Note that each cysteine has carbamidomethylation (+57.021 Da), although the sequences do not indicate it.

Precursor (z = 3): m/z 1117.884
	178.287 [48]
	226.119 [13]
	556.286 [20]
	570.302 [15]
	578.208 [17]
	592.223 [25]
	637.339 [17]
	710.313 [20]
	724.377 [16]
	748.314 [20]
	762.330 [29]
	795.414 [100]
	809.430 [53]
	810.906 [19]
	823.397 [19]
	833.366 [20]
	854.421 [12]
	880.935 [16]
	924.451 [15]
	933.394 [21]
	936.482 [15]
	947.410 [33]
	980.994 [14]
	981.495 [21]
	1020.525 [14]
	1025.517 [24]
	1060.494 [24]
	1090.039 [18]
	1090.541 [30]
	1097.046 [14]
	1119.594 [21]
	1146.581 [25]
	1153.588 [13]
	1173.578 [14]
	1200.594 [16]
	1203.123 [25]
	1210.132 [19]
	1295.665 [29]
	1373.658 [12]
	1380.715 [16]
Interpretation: no confident match
Measured neutral mass: 3350.630 Da

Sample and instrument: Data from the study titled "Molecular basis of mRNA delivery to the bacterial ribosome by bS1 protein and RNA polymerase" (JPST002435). The sample is from Escherichia coli. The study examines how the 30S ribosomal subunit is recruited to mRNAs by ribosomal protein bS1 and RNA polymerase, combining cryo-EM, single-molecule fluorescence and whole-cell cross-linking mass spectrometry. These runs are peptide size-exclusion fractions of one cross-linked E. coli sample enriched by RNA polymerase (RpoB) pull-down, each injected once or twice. Sample conditions: fraction: peptide SEC fraction 6. Proteins were cut into peptides with trypsin. For these measurements the instrument was Orbitrap Fusion Lumos and fragmentation was done by HCD.